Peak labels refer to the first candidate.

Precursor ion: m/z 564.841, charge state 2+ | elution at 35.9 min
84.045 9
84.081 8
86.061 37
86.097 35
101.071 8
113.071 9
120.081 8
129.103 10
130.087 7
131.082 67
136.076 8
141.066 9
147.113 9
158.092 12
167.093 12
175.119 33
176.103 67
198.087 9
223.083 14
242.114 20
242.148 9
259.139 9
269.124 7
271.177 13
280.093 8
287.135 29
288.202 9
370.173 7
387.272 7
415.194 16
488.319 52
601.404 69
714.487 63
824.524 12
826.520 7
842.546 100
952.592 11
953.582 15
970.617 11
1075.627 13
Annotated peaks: y1 = 175.119, y2 = 288.202, y3 = 387.272, y4 = 488.319, y5 = 601.404, y6 = 714.487, y7 = 842.546, b2 = 287.135, b3 = 415.194, y1-NH3 = 158.092, y2-NH3 = 271.177, y8-H2O = 952.592, y8-NH3 = 953.582, b2-H2O = 269.124, a1 = 131.082, a2 = 259.139, internal QL = 242.148, imm(Q-NH3) = 84.045, imm(L/I) = 86.097, imm(Q) = 101.071
Top candidate: [Carbamidomethyl]-TQQLITVLR (more likely than not, 75%)

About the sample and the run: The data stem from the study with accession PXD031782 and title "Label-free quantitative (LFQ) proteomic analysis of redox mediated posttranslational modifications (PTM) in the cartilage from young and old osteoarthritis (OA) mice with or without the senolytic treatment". Sampled organism(s): Mus musculus. The study asks whether intra-articular senolytic treatment (UBX0101, a p53/MDM2 interaction inhibitor) changes oxidative post-translational modifications (advanced glycation and lipoxidation end products) and protein abundance in knee joint cartilage of young and aged mice with surgically induced osteoarthritis. Young (10 week) and aged (19 month) male mice received anterior cruciate ligament transection and then vehicle or UBX0101 injections, and cartilage proteins were analysed by label-free proteomics. Peptides were generated by digestion with trypsin. The mass spectrometer used for acquisition was Q Exactive HF.